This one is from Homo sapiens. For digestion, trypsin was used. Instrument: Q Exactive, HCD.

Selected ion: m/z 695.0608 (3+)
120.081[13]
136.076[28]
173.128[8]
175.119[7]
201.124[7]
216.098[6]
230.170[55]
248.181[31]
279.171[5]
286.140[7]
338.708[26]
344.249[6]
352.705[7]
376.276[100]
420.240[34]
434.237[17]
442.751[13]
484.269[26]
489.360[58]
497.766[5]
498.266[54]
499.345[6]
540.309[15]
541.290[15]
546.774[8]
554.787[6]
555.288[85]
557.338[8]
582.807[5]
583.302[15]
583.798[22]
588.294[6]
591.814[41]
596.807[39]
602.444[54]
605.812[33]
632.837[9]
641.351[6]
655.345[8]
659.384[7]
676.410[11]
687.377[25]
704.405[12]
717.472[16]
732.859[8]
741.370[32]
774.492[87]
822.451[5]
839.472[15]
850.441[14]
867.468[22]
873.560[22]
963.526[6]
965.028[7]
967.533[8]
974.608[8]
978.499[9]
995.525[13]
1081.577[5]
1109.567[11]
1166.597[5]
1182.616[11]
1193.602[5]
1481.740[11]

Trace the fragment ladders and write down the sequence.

Precursor at m/z 695.0608 and 3+, hence neutral mass 2082.161 Da.

Here is the y series, read from the C-terminus and starting from water plus a proton (19.018):
y1 376.276: +357.258 = K(+229.16)
y2 489.360: +113.084 = L/I
y3 602.444: +113.084 = L/I
y4 717.472: +115.028 = D
y5 774.492: +57.020 = G
y6 873.560: +99.068 = V
y7 974.608: +101.048 = T
Difference between MH+ and the last y ion: 1108.56 = a gap (residues unknown)

b ions: N-terminus first, starting mass one proton (1.007):
b(n) 557.338: +556.331 = a gap (residues unknown)
b(n) 704.405: +147.067 = F
b(n) 867.468: +163.063 = Y
b(n) 995.525: +128.057 = Q
b(n) 1109.567: +114.042 = N
b(n) 1481.740: +372.173 = tentatively W + W
From the end of the b ladder to the whole peptide (MH+, less water): 583.42 = a gap (residues unknown)

What the steps support is [556.331 Da]FYQNTVGDLLK(tmt); they leave the rest open. Leu and Ile weigh the same, so both are written L.

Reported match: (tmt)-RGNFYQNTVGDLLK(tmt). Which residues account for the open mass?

The gap of 556.331 is (tmt)-RGN, calculated 556.328.
The whole peptide comes to 2082.163 Da, against 2082.161 measured.

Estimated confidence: 99%
What each peak is: 376.276 = y1, 774.492 = y5, 555.288 = b7^2, 489.360 = y2, 230.170 = whole tag, 498.266 = b6^2, 602.444 = y3, 596.807 = b8-H2O^2, 605.812 = b8^2, 741.370 = b11^2, 136.076 = Imm-Y, 687.377 = b4-NH3, 867.468 = b5, 873.560 = y6, 434.237 = b5^2, 717.472 = y4, 839.472 = a5, 540.309 = b3-NH3, 850.441 = b5-NH3, 995.525 = b6, 120.081 = Imm-F, 704.405 = b4, 1109.567 = b7, 1481.740 = b11, 676.410 = a4, 978.499 = b6-NH3, 967.533 = a6, 173.128 = internal-TV-CO, 655.345 = b9^2, 732.859 = b11-NH3^2, 974.608 = y7, 557.338 = b3, 546.774 = b7-NH3^2, 201.124 = internal-TV, 352.705 = b4^2, 286.140 = internal-GDL, 216.098 = internal-NT, 1081.577 = a7, 279.171 = b3^2